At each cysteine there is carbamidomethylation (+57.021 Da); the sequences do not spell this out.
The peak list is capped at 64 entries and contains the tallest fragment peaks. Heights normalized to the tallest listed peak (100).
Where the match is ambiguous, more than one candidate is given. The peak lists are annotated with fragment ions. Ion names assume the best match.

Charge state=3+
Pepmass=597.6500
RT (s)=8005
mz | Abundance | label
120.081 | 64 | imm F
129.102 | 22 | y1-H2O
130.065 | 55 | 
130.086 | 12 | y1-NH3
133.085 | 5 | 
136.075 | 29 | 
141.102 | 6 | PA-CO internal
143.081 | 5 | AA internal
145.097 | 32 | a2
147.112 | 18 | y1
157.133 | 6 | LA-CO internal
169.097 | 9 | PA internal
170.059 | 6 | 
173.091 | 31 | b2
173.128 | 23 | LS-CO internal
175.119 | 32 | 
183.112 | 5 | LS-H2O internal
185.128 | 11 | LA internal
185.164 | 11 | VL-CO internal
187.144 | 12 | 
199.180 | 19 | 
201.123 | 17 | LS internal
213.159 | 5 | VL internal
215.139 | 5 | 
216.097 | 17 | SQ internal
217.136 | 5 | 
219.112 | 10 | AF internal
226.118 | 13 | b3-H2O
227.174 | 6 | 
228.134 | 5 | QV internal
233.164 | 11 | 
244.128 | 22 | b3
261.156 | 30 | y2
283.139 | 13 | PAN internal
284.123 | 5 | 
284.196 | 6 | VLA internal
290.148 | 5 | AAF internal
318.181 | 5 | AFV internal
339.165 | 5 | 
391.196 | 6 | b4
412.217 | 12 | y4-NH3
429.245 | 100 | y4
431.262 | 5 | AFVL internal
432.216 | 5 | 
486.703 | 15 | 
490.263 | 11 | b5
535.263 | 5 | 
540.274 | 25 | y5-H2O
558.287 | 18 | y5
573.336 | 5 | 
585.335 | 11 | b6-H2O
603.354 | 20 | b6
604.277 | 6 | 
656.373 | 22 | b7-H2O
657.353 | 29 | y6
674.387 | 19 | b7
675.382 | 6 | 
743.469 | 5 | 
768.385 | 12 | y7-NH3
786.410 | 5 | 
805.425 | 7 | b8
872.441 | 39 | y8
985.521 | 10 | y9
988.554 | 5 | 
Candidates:
1. TAAFVLAMLSQVEPANK isolated at M+1 [90%]
Modifications: none
Molecular formula: C80H132N20O24S
Share of listed intensity explained: 75%
Backbone bonds with an ion: 13 of 16
Source protein: ATP-dependent RNA helicase DDX19B (DDX19B, Q9UMR2)
Position in protein: 145-161
Species: Homo sapiens
Residues whose order the peaks leave open: T1-A2, S10-Q11, P14-A15

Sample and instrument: The sample derives from Homo sapiens. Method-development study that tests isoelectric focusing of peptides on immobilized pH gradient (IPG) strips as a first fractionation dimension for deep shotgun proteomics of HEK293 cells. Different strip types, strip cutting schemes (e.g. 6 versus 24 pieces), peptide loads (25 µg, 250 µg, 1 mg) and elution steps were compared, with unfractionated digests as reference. Sample details: run type: fraction series; strain: HEK293; material: cells; dose: 1 mg peptide; fraction: 03. Proteolytic enzyme: trypsin. Frag. method: HCD.